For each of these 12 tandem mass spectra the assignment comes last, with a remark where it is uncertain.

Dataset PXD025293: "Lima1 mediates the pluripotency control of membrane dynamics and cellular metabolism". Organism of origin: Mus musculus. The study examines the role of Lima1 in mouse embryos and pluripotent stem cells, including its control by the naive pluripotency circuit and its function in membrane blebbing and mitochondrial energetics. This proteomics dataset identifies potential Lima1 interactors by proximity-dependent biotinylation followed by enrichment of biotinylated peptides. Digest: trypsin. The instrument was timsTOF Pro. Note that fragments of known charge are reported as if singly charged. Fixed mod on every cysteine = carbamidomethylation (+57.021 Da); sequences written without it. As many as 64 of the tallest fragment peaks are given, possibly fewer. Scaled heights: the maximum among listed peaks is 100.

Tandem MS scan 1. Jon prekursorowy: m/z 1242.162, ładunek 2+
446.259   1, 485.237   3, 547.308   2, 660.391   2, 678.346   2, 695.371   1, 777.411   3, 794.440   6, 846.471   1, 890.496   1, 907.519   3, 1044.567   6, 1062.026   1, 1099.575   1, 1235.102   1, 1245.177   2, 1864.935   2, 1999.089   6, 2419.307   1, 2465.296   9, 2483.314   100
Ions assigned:
y4	446.259
y5 +T	547.308
y6 +L	660.391
y7 +W	846.471
y9 +PT	1044.567
y18	1999.089
b4	485.237
b6 +PL	695.371
b7 +V	794.440
b8 +I	907.519
b6-NH3	678.346
b7-NH3	777.411
b8-NH3	890.496
precursor	2483.314
Peptide call: QLQDPLVIM[+15.9949]TGNIPTWLTELGK - fairly confident, 90%
PTMs: oxidation on M9
Molecular formula: C112H183N27O34S
Monoisotopic mass: 2482.3141 Da
Protein match: E3 ubiquitin-protein ligase TRIP12 (Trip12, G5E870)
Location: 1548-1569
Protein's organism: Mus musculus
Residues the ladder does not order: Q1-D4, P5-L6, M9-I13, P14-T15, E19-K22

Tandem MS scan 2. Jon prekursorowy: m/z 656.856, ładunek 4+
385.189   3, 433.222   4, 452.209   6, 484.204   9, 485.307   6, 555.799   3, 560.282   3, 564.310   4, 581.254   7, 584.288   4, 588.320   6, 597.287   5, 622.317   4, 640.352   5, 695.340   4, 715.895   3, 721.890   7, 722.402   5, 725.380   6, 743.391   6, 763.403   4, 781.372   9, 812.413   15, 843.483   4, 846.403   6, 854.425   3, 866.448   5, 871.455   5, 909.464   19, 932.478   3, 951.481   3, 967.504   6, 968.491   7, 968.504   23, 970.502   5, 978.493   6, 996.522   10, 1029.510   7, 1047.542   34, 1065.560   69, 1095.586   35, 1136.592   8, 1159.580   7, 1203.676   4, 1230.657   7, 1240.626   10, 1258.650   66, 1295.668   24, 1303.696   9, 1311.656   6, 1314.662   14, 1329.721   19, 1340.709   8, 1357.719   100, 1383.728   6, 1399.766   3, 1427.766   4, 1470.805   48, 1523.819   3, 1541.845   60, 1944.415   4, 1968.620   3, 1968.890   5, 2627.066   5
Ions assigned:
y9	843.483
y14	1258.650
y17 +LLG	1541.845
b6	743.391
b7 +Q	871.455
b8 +P	968.491
b19++	968.504
b6-H2O	725.380
b7-NH3	854.425
b8-NH3	951.481
Peptide call: EIWRTGQPDLLGSGTLGPGATATLGR - fairly confident, 90%
PTMs: none
Molecular formula: C114H186N34O37
Monoisotopic mass: 2623.3718 Da
Protein match: Protein eva-1 homolog B (Eva1b, Q8K2Y3)
Location: 135-160
Protein's organism: Mus musculus
Residues the ladder does not order: E1-G6, L10-G12, S13-G17, P18-G19, A20-R26

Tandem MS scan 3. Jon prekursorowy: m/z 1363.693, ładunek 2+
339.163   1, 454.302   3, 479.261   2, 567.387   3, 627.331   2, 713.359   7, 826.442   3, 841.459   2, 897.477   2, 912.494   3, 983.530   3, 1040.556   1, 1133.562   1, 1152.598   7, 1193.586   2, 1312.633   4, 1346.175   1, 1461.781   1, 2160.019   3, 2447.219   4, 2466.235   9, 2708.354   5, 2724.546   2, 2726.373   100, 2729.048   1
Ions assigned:
y4	479.261
y6 +SF	713.359
y7 +L	826.442
y8 +A	897.477
y11 +PAS	1152.598
y12 +C	1312.633
y20	2160.019
y22++ +LI	1193.586
b4	454.302
b5 +I	567.387
b7 +NC	841.459
b8 +A	912.494
b9 +A	983.530
b10 +G	1040.556
precursor	2726.373
Peptide call: INILINCAAGNFLCPASALSFNAFK - confident, 99%
PTMs: only the fixed ones
Molecular formula: C123H192N32O34S2
Monoisotopic mass: 2725.3720 Da
Protein match: Peroxisomal 2,4-dienoyl-CoA reductase [(3E)-enoyl-CoA-producing] (Decr2, Q9WV68)
Location: 107-131
Protein's organism: Mus musculus
Residues the ladder does not order: I1-I3, N6-C7, N11-L13, P15-S17, S20-F21, N22-K25

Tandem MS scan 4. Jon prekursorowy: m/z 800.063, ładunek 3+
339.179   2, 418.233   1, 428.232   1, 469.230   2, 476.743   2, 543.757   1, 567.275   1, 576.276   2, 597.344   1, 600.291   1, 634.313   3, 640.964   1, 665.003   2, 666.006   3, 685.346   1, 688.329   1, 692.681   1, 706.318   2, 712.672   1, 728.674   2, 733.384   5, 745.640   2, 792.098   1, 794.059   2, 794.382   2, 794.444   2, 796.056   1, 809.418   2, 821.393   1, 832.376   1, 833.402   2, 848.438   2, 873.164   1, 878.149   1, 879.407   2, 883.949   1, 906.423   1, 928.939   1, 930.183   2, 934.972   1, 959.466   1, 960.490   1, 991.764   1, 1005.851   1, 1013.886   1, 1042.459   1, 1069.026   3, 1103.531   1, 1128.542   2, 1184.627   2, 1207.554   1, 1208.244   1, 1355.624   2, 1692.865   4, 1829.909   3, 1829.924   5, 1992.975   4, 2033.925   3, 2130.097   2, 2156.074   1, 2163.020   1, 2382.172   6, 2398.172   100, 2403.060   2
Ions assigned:
y6	634.313
y7 +V	733.384
y16	1692.865
y17 +H	1829.924
y18 +Y	1992.975
y18+++	665.003
b5	706.318
b14++	833.402
y9-NH3++	476.743
y15-H2O++	809.418
b19-H2O	2163.020
precursor-H2O+++	794.059
precursor-NH3+++	794.382
precursor	2398.172
Peptide call: ELYYHGEPLNVNVHVTNNSAK - fairly confident, 90%
PTMs: none
Molecular formula: C106H160N30O34
Monoisotopic mass: 2397.1713 Da
Protein match: Beta-arrestin-2 (Arrb2, Q91YI4)
Location: 208-228
Protein's organism: Mus musculus
Residues the ladder does not order: E1-Y3, G6-H14, T16-K21

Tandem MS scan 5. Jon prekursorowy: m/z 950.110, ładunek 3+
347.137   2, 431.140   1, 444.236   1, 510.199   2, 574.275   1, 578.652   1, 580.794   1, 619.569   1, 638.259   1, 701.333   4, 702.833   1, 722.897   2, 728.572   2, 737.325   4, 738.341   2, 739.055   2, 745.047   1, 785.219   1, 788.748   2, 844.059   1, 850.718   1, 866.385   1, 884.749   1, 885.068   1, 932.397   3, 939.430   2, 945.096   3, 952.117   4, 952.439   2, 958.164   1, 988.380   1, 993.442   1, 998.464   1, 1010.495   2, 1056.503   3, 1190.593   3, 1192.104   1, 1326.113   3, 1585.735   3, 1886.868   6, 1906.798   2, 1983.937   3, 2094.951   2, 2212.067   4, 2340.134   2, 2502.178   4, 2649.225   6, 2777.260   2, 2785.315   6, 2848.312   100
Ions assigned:
y12++	701.333
y14 +PS	1585.735
y18	1983.937
y19++ +Q	1056.503
y22 +YQV	2502.178
y23 +M[+15.9949]	2649.225
y24 +Q	2777.260
b3 +AQM[+15.9949]	347.137
b4 +Y	510.199
b5 +Q	638.259
b6 +V	737.325
y19-NH3	2094.951
precursor	2848.312
Peptide call: AQM[+15.9949]YQVQVNQGPSPGM[+15.9949]GDQHLQFQK - fairly confident, 90%
PTMs: oxidation on M3 and oxidation on M16
Molecular formula: C121H186N36O40S2
Monoisotopic mass: 2847.3068 Da
Protein match: Methylcytosine dioxygenase TET2 (Tet2, Q4JK59)
Location: 591-615
Protein's organism: Mus musculus
Residues the ladder does not order: V8-G11, P12-S13, P14-K25

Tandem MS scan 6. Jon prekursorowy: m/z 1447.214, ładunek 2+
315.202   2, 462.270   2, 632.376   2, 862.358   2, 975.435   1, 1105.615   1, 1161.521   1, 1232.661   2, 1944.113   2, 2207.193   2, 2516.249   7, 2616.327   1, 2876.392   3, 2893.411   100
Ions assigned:
y3 +PAK	315.202
y4 +F	462.270
y6 +GI	632.376
y11	1232.661
y22	2516.249
b8	862.358
b9 +L	975.435
b10 +W	1161.521
precursor	2893.411
Peptide call: YDVPSNGELWQVSWQPFLDGIFPAK - fairly confident, 90%
PTMs: none
Molecular formula: C138H193N31O38
Monoisotopic mass: 2892.4123 Da
Protein match: Eukaryotic translation initiation factor 2A (Eif2a, Q8BJW6)
Location: 400-424
Protein's organism: Mus musculus
Residues the ladder does not order: Y1-V3, P4-E8, Q11-W14, Q15-D19, G20-I21, P23-K25

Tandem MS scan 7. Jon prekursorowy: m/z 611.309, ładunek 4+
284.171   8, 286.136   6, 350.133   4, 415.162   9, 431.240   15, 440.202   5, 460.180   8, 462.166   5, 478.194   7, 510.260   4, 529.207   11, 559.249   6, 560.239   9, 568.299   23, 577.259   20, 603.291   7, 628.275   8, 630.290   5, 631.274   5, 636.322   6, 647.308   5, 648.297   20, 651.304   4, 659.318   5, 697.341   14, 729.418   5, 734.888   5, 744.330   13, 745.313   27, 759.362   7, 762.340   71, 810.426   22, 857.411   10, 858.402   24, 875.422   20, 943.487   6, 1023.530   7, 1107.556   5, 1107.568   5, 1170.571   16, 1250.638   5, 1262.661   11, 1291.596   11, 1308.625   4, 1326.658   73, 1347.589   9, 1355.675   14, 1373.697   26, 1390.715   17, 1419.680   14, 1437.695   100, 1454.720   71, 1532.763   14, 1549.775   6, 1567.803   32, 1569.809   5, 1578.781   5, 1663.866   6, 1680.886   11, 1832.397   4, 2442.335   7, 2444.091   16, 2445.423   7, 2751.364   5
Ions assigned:
y2 +HK	284.171
y3 +F	431.240
y4 +H	568.299
y5 +E	697.341
y6 +L	810.426
y8 +NV	1023.530
y9 +M[+15.9949]	1170.571
y11 +GV	1326.658
y12 +Q	1454.720
y13 +L	1567.803
y14 +L	1680.886
b4	478.194
b5 +V	577.259
b6 +A	648.297
b7 +N	762.340
b8 +L	875.422
b13	1419.680
y11-CH4SO	1262.661
y12-CH4SO	1390.715
y12-NH3	1437.695
y14-NH3	1663.866
b4-H2O	460.180
b5-H2O	559.249
b5-NH3	560.239
b6-H2O	630.290
b6-NH3	631.274
b7-H2O	744.330
b7-NH3	745.313
b8-H2O	857.411
b8-NH3	858.402
int(YGE)	350.133
Peptide call: QYGEVANLLQGVM[+15.9949]NVLEHFHK - confident, 99%
PTMs: oxidation on M13
Molecular formula: C109H168N30O32S
Monoisotopic mass: 2441.2162 Da
Protein match: Vacuolar protein sorting-associated protein 53 homolog (Vps53, Q8CCB4)
Location: 170-190
Protein's organism: Mus musculus
Residues the ladder does not order: Q1-E4, G11-V12, N14-V15, H20-K21

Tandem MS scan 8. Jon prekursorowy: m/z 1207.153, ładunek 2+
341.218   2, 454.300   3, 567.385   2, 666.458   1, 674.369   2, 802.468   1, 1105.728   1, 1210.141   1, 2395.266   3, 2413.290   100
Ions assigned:
y6	674.369
y7 +K	802.468
b3 +LNI	341.218
b4 +I	454.300
b5 +I	567.385
b6 +V	666.458
precursor	2413.290
Peptide call: LNIIIVSEGAIDMQNKPITSEK - fairly confident, 90%
PTMs: none
Molecular formula: C105H181N27O35S
Monoisotopic mass: 2412.2934 Da
Protein match: ATP-dependent 6-phosphofructokinase, platelet type (Pfkp, Q9WUA3)
Location: 265-286
Protein's organism: Mus musculus
Residues the ladder does not order: L1-I3, S7-N15, P17-K22

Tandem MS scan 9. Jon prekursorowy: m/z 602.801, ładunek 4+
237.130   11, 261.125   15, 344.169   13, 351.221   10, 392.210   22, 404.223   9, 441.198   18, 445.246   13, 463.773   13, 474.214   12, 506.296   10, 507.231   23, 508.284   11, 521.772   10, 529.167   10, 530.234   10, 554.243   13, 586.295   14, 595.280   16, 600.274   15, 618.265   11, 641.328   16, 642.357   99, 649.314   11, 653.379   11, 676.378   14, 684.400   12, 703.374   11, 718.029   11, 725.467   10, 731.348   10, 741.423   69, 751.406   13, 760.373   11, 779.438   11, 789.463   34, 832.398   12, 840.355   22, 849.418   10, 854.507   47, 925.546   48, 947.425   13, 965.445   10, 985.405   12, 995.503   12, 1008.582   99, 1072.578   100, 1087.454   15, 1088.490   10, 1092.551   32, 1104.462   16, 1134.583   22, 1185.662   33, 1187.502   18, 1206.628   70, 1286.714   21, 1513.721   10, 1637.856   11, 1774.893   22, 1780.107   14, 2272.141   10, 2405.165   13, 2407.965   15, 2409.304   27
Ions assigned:
y4	392.210
y6 +HL	642.357
y7 +V	741.423
y8 +L	854.507
y9 +A	925.546
y10 +M[+15.9949]	1072.578
y11 +I	1185.662
y12 +T	1286.714
y15 +SYT	1637.856
y16 +H	1774.893
y17+++ +F	641.328
y20+++ +EDL	760.373
y10-CH4SO	1008.582
b7-H2O	840.355
b9-H2O	1104.462
int(IM[+15.9949]AL)	445.246
Peptide call: EEDLFHSYTTIM[+15.9949]ALVHLGTSK - confident, 99%
PTMs: oxidation on M12
Molecular formula: C107H166N26O35S
Monoisotopic mass: 2407.1730 Da
Protein match: F-box only protein 22 (Fbxo22, Q78JE5)
Location: 382-402
Protein's organism: Mus musculus
Residues the ladder does not order: E2-L4, S7-T9, H16-L17, G18-K21

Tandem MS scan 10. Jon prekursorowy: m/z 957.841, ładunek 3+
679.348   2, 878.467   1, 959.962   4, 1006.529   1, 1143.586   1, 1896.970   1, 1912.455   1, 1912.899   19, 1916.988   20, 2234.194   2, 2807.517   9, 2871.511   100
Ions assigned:
y7	878.467
y8 +Q	1006.529
y9 +H	1143.586
y20	2234.194
precursor	2871.511
Peptide call: M[+15.9949]LTYLPGRPIAEVAISHQQLYEIGR - tentative, 60%

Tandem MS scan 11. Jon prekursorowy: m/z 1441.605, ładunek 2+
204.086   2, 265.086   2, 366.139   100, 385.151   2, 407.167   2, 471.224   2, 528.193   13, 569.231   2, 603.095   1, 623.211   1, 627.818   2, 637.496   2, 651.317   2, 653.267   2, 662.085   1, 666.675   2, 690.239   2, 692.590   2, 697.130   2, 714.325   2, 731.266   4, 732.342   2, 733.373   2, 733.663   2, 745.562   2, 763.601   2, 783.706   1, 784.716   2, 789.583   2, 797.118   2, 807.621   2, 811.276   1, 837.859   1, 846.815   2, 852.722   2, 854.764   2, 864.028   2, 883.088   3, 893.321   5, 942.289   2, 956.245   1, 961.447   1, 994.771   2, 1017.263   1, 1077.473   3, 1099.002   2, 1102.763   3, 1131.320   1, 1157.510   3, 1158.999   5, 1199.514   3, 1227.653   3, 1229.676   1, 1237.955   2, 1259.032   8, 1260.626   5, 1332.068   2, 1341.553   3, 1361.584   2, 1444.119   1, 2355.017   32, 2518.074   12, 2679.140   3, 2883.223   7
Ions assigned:
y20	2355.017
b4	528.193
Peptide call: HENM[+15.9949]PPHVEADEDIRDEQDSM[+15.9949]LDK - tentative, 60%

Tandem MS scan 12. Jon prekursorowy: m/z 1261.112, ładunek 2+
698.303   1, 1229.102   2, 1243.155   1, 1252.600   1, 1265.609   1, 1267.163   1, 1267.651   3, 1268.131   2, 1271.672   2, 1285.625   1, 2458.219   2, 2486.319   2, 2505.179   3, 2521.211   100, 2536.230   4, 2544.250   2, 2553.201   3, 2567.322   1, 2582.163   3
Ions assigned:
b5	698.303
precursor-NH3++	1252.600
precursor	2521.211
Peptide call: NHM[+15.9949]WIFVNALIENPTFDSQTK - tentative, 60%